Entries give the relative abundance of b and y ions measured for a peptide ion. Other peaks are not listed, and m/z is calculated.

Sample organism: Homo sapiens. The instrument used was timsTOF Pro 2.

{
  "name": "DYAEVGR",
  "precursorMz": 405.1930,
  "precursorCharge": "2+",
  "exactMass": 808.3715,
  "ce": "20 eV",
  "x": [232.14, 279.10, 331.21, 460.25, 479.18, 531.29],
  "intensity": [172, 232, 267, 333, 145, 1000],
  "label": ["y2", "b2", "y3", "y4", "b4", "y5"]
}

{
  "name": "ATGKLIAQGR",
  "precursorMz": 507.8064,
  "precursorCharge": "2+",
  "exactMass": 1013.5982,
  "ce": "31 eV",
  "x": [232.14, 358.21, 360.20, 431.24, 471.29, 544.32, 584.38, 655.41, 657.40, 783.47, 785.50, 840.49, 842.52, 943.57],
  "intensity": [205, 340, 221, 844, 302, 740, 191, 53, 1000, 42, 49, 123, 335, 63],
  "label": ["y2", "b4", "y3", "y4", "b5", "y5", "b6", "b7", "y6", "b8", "y7", "b9", "y8", "y9"]
}

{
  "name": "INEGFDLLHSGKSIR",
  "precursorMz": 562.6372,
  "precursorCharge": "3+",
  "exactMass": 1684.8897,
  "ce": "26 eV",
  "x": [228.13, 449.27, 505.81, 563.32, 647.38, 665.37, 729.89, 784.44, 786.91, 1010.61],
  "intensity": [387, 666, 456, 1000, 686, 568, 706, 359, 613, 278],
  "label": ["b2", "y8^2+", "y9^2+", "y10^2+", "y6", "y12^2+", "y13^2+", "y7", "y14^2+", "y9"]
}

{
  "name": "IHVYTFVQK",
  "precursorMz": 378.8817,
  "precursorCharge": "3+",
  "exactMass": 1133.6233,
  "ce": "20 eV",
  "x": [251.15, 350.22, 374.24, 393.21, 513.28, 521.31, 614.33, 622.36, 761.40],
  "intensity": [538, 513, 366, 376, 1000, 758, 446, 354, 318],
  "label": ["b2", "b3", "y3", "y6^2+", "b4", "y4", "b5", "y5", "b6"]
}